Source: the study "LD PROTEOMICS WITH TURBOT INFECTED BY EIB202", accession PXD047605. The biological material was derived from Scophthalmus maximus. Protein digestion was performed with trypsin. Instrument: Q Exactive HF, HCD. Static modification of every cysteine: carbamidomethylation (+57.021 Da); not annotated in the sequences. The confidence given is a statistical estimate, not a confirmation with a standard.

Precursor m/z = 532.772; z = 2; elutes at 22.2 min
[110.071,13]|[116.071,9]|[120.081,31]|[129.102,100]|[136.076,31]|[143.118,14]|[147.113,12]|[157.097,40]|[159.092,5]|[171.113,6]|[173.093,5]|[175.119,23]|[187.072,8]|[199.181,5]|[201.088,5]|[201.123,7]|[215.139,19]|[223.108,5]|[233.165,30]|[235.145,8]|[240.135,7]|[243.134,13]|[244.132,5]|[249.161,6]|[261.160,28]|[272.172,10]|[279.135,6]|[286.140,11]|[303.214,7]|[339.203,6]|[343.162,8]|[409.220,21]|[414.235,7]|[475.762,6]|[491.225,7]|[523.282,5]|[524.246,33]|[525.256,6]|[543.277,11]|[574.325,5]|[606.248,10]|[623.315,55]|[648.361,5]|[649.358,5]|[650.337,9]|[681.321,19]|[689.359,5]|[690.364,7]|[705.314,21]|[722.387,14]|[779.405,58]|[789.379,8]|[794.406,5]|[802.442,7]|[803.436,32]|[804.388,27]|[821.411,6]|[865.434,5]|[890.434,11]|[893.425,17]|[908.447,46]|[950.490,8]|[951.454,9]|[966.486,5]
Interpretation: GVEGVVDAYR
How sure: firm, 99%
Close rivals: none
Monoisotopic mass: 1063.5298 Da; Matched intensity: 47%; Bond coverage: 7 of 9; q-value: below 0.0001; Measured neutral mass: 1063.529 Da
Peak annotations:
  129.102 a2
  136.076 Imm-Y
  157.097 b2
  175.119 y1
  187.072 int(EG)
  286.140 b3
  343.162 b4
  409.220 y3
  523.282 b6-H2O
  524.246 y4
  623.315 y5
  722.387 y6
  779.405 y7
  890.434 b9
  908.447 y8